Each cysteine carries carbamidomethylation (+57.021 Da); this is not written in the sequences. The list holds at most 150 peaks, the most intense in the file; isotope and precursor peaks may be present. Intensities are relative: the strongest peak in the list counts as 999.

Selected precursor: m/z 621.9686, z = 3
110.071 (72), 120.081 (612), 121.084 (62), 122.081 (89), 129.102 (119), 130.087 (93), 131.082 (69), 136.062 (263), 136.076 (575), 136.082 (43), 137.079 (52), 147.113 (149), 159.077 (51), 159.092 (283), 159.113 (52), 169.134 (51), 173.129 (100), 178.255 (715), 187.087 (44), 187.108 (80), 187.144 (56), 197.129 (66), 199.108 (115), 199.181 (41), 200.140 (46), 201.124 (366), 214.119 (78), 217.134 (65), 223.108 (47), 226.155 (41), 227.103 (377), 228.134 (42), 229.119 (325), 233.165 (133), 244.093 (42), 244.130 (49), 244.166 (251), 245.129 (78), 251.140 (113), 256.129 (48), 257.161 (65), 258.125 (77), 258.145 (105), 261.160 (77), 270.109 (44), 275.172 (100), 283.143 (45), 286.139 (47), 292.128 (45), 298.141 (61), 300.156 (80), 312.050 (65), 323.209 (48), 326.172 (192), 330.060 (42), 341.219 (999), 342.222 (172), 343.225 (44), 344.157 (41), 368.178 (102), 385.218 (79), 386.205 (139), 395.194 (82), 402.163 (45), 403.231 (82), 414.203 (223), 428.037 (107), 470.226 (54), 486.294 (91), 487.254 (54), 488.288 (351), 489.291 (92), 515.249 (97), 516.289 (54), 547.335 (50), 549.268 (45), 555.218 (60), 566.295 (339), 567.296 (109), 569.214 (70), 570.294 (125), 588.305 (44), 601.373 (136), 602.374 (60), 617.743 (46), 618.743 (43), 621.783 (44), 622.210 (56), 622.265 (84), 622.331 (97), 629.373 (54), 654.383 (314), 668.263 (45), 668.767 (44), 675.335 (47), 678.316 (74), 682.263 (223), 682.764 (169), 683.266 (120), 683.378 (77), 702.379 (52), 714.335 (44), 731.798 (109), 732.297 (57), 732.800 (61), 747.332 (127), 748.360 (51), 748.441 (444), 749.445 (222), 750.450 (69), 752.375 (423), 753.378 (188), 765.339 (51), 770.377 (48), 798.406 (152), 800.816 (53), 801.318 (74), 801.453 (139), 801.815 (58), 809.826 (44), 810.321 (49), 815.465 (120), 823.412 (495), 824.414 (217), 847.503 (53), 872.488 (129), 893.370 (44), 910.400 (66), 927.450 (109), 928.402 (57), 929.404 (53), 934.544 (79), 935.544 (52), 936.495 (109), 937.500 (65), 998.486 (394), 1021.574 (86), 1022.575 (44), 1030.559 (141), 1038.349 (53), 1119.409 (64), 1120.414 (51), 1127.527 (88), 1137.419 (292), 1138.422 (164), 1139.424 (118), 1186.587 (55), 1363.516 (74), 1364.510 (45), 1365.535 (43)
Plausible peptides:
  ASENIYSYLAWYQQK - confident
Formula: C87H122N20O26; Monoisotopic mass: 1862.8839 Da; Mass error: +0.0 ppm; Intensity explained: 26%; Precursor neutral mass: 1862.884 Da
Fragment matches:
129.102	y1-H2O
130.087	y1-NH3
131.082	a2
136.076	Y immonium
137.079	Y immonium 13C
147.113	y1
159.077	b2
159.092	W immonium
257.161	y2-H2O
258.145	y2-NH3
270.109	b3-H2O
275.172	y2
368.178	y5-NH3++
385.218	y3-H2O
386.205	y3-NH3
402.163	b4
403.231	y3
487.254	a5
515.249	b5
549.268	y4-NH3
566.295	y4
567.296	y4 13C
675.335	y10++
678.316	b6
747.332	b7-H2O
752.375	y5
753.378	y5 13C
765.339	b7
823.412	y6
824.414	y6 13C
910.400	b8-H2O
928.402	b8
929.404	b8 13C
936.495	y7
937.500	y7 13C
1186.587	y9

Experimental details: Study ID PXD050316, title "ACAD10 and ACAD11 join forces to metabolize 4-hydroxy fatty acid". The analysed material came from Homo sapiens. The sample: material: cell lysate affinity pull-down; extract: anti-HA pull-down. Digestion was done with trypsin. Fragmentation was carried out by HCD, with Orbitrap Fusion Lumos as the instrument.